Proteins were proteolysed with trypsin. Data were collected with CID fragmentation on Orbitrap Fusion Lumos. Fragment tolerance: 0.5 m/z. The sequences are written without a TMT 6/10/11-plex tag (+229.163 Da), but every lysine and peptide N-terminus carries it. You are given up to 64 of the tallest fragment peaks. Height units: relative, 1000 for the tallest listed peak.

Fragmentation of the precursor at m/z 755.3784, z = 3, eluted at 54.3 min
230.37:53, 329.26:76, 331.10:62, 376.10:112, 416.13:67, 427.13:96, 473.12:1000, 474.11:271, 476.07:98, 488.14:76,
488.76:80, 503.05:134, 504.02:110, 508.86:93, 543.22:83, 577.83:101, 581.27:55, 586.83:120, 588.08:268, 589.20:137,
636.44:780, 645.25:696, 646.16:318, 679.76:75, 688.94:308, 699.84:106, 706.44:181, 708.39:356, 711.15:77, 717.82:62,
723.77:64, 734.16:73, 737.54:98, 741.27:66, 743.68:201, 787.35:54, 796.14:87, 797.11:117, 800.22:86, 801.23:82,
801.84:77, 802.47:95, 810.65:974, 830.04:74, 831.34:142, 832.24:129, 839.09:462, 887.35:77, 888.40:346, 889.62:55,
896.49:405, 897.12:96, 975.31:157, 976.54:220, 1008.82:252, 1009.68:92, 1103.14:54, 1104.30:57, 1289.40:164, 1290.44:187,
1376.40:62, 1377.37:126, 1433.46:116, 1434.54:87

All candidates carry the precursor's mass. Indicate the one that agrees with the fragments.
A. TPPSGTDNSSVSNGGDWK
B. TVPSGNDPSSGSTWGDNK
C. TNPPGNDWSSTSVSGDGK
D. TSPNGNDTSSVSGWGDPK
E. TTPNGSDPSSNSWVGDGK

D - TSPNGNDTSSVSGWGDPK.

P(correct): 99%
Fragment assignments: 331.10 is b1, 376.10 is y1, 416.13 is y5++, 473.12 is y2, 474.11 is y2 iso1, 488.14 is y7++, 543.22 is b9-H2O++, 581.27 is y9++, 586.83 is b10-H2O++, 588.08 is y3, 589.20 is y3 iso1, 636.44 is b11-H2O++, 645.25 is y4, 646.16 is y4 iso1, 679.76 is b12-H2O++, 688.94 is b12++, 708.39 is b13-H2O++, 723.77 is y12-H2O++, 800.22 is b6, 810.65 is b14++, 831.34 is y5, 839.09 is b15++, 888.40 is y6, 896.49 is b16++, 975.31 is y7, 1289.40 is b11, 1376.40 is b12, 1433.46 is b13, 1434.54 is b13 iso1